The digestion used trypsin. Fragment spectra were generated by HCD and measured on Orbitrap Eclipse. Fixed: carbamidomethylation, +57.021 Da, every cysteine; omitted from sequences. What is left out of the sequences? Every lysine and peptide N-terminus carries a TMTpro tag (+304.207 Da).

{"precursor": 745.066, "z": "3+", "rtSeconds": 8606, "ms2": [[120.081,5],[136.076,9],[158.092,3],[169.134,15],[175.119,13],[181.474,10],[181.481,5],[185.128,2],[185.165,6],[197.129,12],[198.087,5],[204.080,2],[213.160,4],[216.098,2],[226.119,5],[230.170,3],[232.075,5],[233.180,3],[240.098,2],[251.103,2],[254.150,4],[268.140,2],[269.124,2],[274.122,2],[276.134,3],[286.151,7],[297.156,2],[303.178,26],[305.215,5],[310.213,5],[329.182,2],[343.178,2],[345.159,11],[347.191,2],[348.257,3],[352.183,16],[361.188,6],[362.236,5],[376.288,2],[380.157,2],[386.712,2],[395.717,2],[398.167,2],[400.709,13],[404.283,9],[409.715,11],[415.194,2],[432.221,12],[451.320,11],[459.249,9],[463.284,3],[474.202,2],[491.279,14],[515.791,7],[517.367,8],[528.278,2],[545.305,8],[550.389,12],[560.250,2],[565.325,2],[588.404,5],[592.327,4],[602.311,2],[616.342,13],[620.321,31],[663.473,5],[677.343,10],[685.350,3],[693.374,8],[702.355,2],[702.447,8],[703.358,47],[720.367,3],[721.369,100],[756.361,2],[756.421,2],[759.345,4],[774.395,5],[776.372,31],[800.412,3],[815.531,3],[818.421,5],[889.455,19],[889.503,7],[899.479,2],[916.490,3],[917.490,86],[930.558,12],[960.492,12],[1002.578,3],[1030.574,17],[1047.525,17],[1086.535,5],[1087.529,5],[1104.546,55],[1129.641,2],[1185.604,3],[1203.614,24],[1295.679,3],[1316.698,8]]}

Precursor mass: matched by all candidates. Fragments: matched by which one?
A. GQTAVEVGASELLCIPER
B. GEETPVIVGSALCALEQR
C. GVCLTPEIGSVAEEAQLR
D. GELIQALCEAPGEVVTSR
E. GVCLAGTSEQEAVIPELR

B fits best. Match counts for b and y ions: 2 for A, 21 for B, 3 for C, 3 for D and 3 for E.

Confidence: very strong
Labelled peaks: y1-NH3+ 158.09 | internal PV-CO 169.13 | y1+ 175.12 | internal AL 185.13 | internal VI-CO 185.17 | internal PV 197.13 | internal GSA-H2O 198.09 | internal CA-CO 204.08 | internal VI 213.16 | internal GSA 216.10 | internal CA 232.08 | internal LC 274.12 | y2-NH3+ 286.15 | y2+ 303.18 | whole tag 305.22 | internal PVI 310.21 | internal GSAL 329.18 | internal ALC 345.16 | b1+ 362.24 | y3-NH3+ 415.19 | y3+ 432.22 | a2+ 463.28 | internal CALE 474.20 | b2+ 491.28 | y4-NH3+ 528.28 | y4+ 545.31 | a3+ 592.33 | y11++ 602.31 | y5+ 616.34 | b3+ 620.32 | a4+ 693.37 | b4-H2O+ 703.36 | b4+ 721.37 | y6-NH3+ 759.35 | y6+ 776.37 | b5-H2O+ 800.41 | b5+ 818.42 | y7+ 889.46 | b6-H2O+ 899.48 | b6+ 917.49 | y8+ 960.49 | a7+ 1002.58 | b7+ 1030.57 | y9+ 1047.53 | y10-H2O+ 1086.54 | y10-NH3+ 1087.53 | y10+ 1104.55 | b8+ 1129.64 | y11-H2O+ 1185.60 | y11+ 1203.61 | y12+ 1316.70